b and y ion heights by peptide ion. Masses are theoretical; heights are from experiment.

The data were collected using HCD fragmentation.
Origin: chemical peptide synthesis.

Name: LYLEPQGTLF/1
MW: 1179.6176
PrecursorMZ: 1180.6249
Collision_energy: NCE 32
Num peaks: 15
166.086 1 y1
277.155 50 b2
279.170 5 y2
380.218 1 y3
390.239 16 b3
437.239 2 y4
519.281 8 b4
565.298 5 y5
616.334 4 b5
662.351 100 y6
744.393 1 b6
791.393 2 y7
801.414 1 b7
902.462 3 b8
1015.546 1 b9

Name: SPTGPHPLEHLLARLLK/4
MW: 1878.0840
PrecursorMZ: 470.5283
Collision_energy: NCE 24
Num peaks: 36
147.113 3 y1
185.092 19 b2
260.197 1 y2
286.140 2 b3
289.140 4 b6^2
343.161 1 b4
351.842 1 b10^3
357.255 1 y6^2
389.537 2 b11^3
394.208 1 b8^2
413.797 4 y7^2
427.231 1 b12^3
434.947 28 y11^3
480.633 2 y12^3
482.327 2 y8^2
512.984 7 y13^3
527.259 5 b10^2
531.991 19 y14^3
540.639 1 b15^3
546.848 2 y9^2
565.674 100 y15^3
577.273 4 b6
578.333 4 b16^3
583.801 1 b11^2
598.025 23 y16^3
600.419 4 y5
603.390 2 y10^2
651.916 17 y11^2
713.503 6 y6
720.446 2 y12^2
768.972 1 y13^2
797.483 1 y14^2
810.454 1 b15^2
826.587 1 y7
848.007 1 y15^2
916.452 1 b9

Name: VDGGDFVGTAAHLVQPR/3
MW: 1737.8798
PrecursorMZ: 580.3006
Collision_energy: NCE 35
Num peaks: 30
175.119 11 y1
215.103 69 b2
272.124 9 b3
272.172 49 y2
329.146 4 b4
375.224 31 y6^2
400.230 41 y3
410.743 13 y7^2
444.173 6 b5
446.262 13 y8^2
496.785 13 y9^2
499.299 51 y4
525.296 78 y10^2
564.259 1 b12^2
574.830 45 y11^2
591.241 7 b6
612.383 51 y5
648.365 22 y12^2
705.878 7 y13^2
734.389 6 y14^2
749.442 52 y6
762.900 23 y15^2
820.479 36 y7
891.516 30 y8
992.564 17 y9
1049.585 100 y10
1148.653 22 y11
1240.596 2 b13
1295.722 2 y12
1410.749 1 y13